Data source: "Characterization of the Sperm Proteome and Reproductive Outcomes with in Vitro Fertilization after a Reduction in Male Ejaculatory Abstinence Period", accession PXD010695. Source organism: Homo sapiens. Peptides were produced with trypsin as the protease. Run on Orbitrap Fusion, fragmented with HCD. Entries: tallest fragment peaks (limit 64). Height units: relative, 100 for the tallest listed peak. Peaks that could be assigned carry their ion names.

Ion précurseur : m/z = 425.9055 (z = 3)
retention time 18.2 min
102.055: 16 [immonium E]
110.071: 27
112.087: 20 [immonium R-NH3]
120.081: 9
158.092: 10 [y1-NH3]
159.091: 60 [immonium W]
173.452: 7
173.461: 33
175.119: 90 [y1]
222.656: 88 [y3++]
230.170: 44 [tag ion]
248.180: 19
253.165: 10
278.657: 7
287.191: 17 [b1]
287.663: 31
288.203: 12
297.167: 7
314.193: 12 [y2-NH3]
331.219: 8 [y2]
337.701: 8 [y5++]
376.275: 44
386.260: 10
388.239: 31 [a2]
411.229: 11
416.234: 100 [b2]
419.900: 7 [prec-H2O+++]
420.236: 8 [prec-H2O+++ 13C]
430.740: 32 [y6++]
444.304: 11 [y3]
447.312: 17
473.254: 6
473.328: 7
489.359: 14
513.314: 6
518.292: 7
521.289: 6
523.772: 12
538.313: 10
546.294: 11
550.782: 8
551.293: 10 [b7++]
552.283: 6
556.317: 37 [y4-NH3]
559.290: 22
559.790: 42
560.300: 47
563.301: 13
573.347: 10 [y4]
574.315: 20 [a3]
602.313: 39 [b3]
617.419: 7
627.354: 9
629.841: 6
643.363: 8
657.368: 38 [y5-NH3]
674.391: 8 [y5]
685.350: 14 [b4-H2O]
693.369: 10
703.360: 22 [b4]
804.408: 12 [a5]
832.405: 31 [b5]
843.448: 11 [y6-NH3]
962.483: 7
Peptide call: [TMT6plex]-GEWTELRR, 99%
Theoretical neutral mass: 1274.6934 Da; Matched intensity: 62%; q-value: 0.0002; From protein: PITH domain-containing protein 1 (PITHD1, Q9GZP4); Residues: 174-181; Residues whose order the peaks leave open: none